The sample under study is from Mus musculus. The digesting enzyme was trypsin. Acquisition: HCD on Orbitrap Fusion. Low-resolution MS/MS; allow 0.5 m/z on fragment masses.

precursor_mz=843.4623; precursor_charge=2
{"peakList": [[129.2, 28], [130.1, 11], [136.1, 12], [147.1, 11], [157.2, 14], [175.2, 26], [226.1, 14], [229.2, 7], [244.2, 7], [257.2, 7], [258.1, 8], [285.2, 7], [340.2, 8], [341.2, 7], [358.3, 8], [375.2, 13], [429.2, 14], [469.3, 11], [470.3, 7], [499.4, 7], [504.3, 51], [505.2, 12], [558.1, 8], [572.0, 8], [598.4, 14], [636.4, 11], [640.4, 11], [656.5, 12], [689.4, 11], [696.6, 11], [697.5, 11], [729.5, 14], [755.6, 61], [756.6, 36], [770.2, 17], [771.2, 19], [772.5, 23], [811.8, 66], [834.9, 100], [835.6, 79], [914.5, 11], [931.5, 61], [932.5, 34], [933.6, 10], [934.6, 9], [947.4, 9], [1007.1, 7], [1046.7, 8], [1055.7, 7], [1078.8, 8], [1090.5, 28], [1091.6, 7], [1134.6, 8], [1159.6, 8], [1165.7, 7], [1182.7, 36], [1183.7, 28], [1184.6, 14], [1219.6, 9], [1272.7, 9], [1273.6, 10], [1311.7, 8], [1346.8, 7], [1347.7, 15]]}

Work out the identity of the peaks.
y1 +R (175.2) | y3 +LS (375.2) | y4 +E (504.3) | y8 (931.5) | y9 +D (1046.7) | y10 +L (1159.6) | y11 +I (1272.7) | b2 +RK (285.2) | b5 +EIL (640.4) | b6 +D (755.6) | b10 (1182.7) | b11 +E (1311.7) | b11++ (656.5) | y1-H2O (157.2) | y2-H2O (244.2) | y3-NH3 (358.3) | y8-NH3 (914.5) | b10-NH3 (1165.7) | a1 (129.2) | a2 (257.2) | a4 (499.4) | precursor-H2O++ (834.9) | y4 isotope (505.2) | b6 isotope (756.6) | y8 isotope (932.5) | b10 isotope (1183.7)

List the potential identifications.
RKEILDAQLDELSR
Est. probability: 0.99
Could also be: none found

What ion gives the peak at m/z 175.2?
At m/z 175.2 the ion is y1, which denotes the last residue (R), charge 1+.

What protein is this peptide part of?
Probable helicase senataxin (Setx, A2AKX3), residues 2059 to 2072.